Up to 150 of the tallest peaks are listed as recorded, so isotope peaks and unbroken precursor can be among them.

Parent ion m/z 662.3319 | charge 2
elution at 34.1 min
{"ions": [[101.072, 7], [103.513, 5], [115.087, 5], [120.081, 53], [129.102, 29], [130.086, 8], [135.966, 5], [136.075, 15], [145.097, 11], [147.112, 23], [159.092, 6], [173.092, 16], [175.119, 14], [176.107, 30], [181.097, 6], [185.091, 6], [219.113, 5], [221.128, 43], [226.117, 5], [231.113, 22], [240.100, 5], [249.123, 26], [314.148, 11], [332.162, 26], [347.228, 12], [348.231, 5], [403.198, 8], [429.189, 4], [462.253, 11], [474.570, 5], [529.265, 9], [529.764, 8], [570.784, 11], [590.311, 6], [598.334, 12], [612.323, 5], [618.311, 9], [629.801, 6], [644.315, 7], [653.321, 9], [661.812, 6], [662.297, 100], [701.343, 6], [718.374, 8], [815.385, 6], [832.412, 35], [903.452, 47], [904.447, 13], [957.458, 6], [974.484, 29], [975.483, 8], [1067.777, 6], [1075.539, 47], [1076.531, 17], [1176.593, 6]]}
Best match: FTTAANQQDSLK
Estimated confidence: 99%
Mods: none | Error: +2.0 ppm | Share of listed intensity explained: 62% | Bonds covered: 10 of 11 | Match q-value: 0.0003 | Order not shown by the fragments: S10-L11
Fragment matches: 101.072 (immonium Q); 120.081 (immonium F); 129.102 (y_1-H2O); 130.086 (y_1-NH3); 145.097 (internal TA-CO); 147.112 (y_1); 173.092 (internal TA); 221.128 (a_2); 231.113 (b_2-H2O); 249.123 (b_2); 332.162 (b_3-H2O); 347.228 (y_3); 348.231 (y_3 isotope); 403.198 (b_4-H2O); 462.253 (y_4); 529.265 (y_10-H2O++); 529.764 (y_10-H2O++ isotope); 590.311 (y_5); 653.321 (precursor-H2O++); 701.343 (y_6-NH3); 718.374 (y_6); 815.385 (y_7-NH3); 832.412 (y_7); 903.452 (y_8); 957.458 (y_9-NH3); 974.484 (y_9); 975.483 (y_9 isotope); 1075.539 (y_10); 1176.593 (y_11)

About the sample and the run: The sample was sourced from Marchantia polymorpha. Experimental condition: run type: fraction series; material: thallus with rhizoids; pooled conditions: Tak-1, Tak-2, Mpfer-1, Mpmri-1; extract: strong cation exchange fractionation; fraction: SCX fraction 5. Proteins were digested with trypsin. Spectra were recorded on Q Exactive Plus using HCD fragmentation.